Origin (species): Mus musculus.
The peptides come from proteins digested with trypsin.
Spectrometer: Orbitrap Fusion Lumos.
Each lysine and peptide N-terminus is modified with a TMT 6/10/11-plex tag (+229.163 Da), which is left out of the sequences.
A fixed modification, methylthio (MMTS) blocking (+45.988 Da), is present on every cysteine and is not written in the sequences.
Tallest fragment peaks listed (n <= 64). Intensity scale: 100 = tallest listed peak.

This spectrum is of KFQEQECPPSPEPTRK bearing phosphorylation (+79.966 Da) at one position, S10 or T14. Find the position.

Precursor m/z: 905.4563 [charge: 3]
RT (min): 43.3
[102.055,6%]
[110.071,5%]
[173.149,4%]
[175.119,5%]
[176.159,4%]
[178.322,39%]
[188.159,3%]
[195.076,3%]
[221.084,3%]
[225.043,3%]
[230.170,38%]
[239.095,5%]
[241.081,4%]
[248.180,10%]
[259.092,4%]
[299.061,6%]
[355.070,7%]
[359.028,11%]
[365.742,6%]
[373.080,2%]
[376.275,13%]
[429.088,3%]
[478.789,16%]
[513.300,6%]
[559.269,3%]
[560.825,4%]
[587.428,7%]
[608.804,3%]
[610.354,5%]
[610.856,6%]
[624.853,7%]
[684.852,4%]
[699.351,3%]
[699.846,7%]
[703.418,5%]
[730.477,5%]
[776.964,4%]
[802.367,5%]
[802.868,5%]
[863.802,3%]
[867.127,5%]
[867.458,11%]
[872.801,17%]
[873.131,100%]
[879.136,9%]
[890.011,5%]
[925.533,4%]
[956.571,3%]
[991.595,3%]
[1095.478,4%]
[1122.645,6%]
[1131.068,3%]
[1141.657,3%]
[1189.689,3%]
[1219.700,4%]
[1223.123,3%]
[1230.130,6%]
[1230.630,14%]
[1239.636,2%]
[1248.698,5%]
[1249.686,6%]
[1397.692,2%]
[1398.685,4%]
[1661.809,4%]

The site is S10, that is, KFQEQECPPS[+79.9663]PEPTRK. The signal assigned to y4 2+ at 365.742, y6 2+ at 478.789 and y4 at 730.477 is compatible with S10 and not with T14.

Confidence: secure
Peak identities: y1 at 376.275 | y4 at 730.477 | y4 2+ at 365.742 | y6 at 956.571 | y6 2+ at 478.789 | b1 at 587.428 | b4 at 991.595 | b6 at 1248.698 | b6 2+ at 624.853 | b7 at 1397.692 | b7 2+ at 699.351 | y7-H3PO4 2+ at 513.300 | y8-H3PO4 at 1122.645 | y9-H3PO4 at 1219.700 | y9-H3PO4 2+ at 610.354 | y10-H3PO4 2+ at 684.852 | parent-H3PO4 3+ at 872.801 | imm(E) at 102.055 | tag ion at 230.170 | y9-H3PO4 2+ iso1 at 610.856